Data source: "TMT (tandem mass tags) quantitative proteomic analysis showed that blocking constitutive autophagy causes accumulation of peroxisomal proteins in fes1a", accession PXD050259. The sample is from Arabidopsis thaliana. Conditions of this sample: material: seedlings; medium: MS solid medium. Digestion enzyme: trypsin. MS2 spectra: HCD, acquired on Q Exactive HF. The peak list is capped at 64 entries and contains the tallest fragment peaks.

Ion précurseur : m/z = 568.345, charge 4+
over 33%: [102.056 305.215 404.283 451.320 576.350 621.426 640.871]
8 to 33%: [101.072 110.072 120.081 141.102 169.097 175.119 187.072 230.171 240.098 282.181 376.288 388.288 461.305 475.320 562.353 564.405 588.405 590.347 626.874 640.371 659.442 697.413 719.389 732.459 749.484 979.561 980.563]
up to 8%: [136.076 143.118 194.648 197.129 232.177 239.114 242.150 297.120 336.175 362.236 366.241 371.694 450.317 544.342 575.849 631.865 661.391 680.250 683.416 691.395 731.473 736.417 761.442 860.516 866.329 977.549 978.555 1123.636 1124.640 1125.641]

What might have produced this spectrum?
1) [TMTpro]-VGEEK[TMTpro]EIQQGLK[TMTpro] (99%)

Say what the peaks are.
101.072 immonium Q, 102.056 immonium E, 187.072 GE internal, 242.150 IQ internal, 305.215 cleaved tag, 376.288 a1, 404.283 b1, 451.320 y1, 461.305 b2, 562.353 a3, 564.405 y2, 576.350 b5++, 590.347 b3, 621.426 y3, 631.865 b6-H2O++, 640.871 b6++, 691.395 a4, 697.413 b7++, 719.389 b4, 731.473 y4-H2O, 732.459 y4-NH3, 749.484 y4, 761.442 b8++, 860.516 y5-NH3

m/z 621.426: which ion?
The m/z 621.426 peak is y3, meaning the last 3 residues (GLK), charge 1+.

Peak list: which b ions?
b1, b2, b3, b4, b5, b6, b7 and b8.

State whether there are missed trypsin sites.
Uncut after K5; total 1.

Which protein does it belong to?
Peptidyl-prolyl cis-trans isomerase FKBP62 (FKBP62, Q38931), residues 30 to 41 (shared; other genes: 3).